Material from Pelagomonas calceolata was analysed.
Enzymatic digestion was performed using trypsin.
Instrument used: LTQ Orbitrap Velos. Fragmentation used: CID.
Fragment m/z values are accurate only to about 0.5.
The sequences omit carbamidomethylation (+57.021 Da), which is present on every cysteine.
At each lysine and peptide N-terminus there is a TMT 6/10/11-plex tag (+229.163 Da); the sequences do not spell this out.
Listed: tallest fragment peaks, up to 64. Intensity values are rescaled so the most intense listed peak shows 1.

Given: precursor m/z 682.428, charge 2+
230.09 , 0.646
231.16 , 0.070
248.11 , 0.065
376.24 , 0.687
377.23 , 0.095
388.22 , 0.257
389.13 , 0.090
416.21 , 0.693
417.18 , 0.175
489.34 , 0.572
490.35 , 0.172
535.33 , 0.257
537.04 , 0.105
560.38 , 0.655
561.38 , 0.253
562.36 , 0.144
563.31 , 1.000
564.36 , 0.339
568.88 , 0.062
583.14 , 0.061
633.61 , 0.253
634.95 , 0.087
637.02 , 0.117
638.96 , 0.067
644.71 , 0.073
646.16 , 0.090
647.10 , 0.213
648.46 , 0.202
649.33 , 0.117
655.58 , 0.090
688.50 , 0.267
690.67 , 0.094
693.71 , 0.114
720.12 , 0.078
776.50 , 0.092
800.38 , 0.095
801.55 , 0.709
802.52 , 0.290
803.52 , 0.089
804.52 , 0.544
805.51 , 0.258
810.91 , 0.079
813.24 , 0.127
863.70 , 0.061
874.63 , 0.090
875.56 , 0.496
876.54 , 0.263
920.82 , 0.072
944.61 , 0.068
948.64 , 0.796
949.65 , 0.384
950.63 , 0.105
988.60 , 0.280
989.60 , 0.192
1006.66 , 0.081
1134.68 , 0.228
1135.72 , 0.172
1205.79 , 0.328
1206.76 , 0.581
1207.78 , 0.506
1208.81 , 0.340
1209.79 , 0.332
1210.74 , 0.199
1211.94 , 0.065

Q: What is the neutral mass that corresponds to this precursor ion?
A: 1362.841 Da, which is the difference m/z − 1.00728 multiplied by 2.

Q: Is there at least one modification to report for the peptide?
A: None to report.

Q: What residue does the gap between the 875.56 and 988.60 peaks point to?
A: A gap of 113.04 fits leucine or isoleucine (L/I), residue mass 113.08.

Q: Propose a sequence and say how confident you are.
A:
  WFLQALK - very high

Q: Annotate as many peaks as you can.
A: b2 563.31, y6 948.64, y5 801.55, b1 416.21, y1 376.24, y3 560.38, y2 489.34, b4 804.52, b5 875.56, y6 isotope 949.65, b2 isotope 564.36, y5 isotope 802.52, b6 988.60, y4 688.50, b5 isotope 876.54, b4 isotope 805.51, a1 388.22, a2 535.33, y3 isotope 561.38, a3 648.46, b6 isotope 989.60, b1 isotope 417.18, y2 isotope 490.35, y1 isotope 377.23, a4 776.50

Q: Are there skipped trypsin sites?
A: No, none.